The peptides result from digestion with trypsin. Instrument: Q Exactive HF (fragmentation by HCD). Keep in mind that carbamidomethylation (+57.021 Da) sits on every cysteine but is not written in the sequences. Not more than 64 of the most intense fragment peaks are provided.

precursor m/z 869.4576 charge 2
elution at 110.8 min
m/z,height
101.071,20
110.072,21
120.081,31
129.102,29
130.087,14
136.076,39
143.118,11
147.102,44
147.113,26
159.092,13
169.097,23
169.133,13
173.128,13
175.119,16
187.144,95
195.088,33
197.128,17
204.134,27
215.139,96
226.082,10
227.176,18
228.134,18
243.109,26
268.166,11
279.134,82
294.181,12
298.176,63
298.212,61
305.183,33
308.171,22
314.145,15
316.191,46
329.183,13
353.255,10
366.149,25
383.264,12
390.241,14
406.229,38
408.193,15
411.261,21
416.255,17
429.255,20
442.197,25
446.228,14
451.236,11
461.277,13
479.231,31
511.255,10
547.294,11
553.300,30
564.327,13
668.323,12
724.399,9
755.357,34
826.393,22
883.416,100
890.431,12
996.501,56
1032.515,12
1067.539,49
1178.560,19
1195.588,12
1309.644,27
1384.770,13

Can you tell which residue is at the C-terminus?
Lysine, written K.

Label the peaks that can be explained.
y1 +K	147.113
y2 +G	204.134
y3 +T	305.183
y4 +T	406.229
y5 +F	553.300
y6 +D	668.323
y7 +S	755.357
y8 +A	826.393
y9 +G	883.416
y10 +L	996.501
y11 +A	1067.539
y12 +Q	1195.588
y13 +N	1309.644
b2 +TL	215.139
b3 +T	316.191
y1-H2O	129.102
y1-NH3	130.087
y12-NH3	1178.560
b2-H2O	197.128
b3-H2O	298.176
b4-H2O	411.261
b7-H2O	724.399
a2	187.144
internal LN	228.134
internal NQ	243.109
internal NQA	314.145
internal TLN	329.183
imm Q	101.071
imm F	120.081

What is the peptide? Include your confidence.
TLTLNQALGASDFTTGK, 99%

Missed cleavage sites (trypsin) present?
None present.

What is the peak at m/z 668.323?
m/z 668.323 = y6; the last 6 residues (DFTTGK), charge 1+.

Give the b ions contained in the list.
b2 and b3.

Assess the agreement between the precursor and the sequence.
The theoretical value, m/z 869.4545, yields a relative error of +3.5 ppm.